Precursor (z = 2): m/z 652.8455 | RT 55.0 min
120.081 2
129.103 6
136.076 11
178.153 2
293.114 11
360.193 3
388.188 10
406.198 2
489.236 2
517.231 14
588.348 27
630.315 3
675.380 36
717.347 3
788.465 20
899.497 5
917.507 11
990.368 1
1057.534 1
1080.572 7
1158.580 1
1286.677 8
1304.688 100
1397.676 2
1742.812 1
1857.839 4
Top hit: [Gln->pyro-Glu]-QLYELSPSRTK
ID confidence: 99%
Mods: cyclisation to pyroglutamate on the N-terminus
Chemical formula: C58H93N15O19
Share of listed intensity explained: 93%
Bonds covered: 7 of 10
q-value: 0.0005
Source protein: Protein ABHD13 (ABHD13, Q7L211)
Measured neutral mass: 1303.676 Da
Residues the ladder does not order: Q1-L2, P7-R9
Marked peaks: 129.103 = y1-H2O+, 136.076 = imm Y, 293.114 = int(YE), 360.193 = a3+, 388.188 = b3+, 406.198 = int(LYE), 489.236 = a4+, 517.231 = b4+, 588.348 = y5+, 630.315 = b5+, 675.380 = y6+, 717.347 = b6+, 788.465 = y7+, 899.497 = y8-H2O+, 917.507 = y8+, 1057.534 = b9+, 1080.572 = y9+, 1158.580 = b10+, 1304.688 = prec+

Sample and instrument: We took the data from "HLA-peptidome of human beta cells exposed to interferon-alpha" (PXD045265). Sample: Homo sapiens. Sample details: strain: ECN90 beta-cell line; material: pancreatic beta cells; treatment: interferon-alpha; fraction: even HPLC fractions pool. Sample preparation did not include digestion with a protease. Data acquired on Q Exactive HF.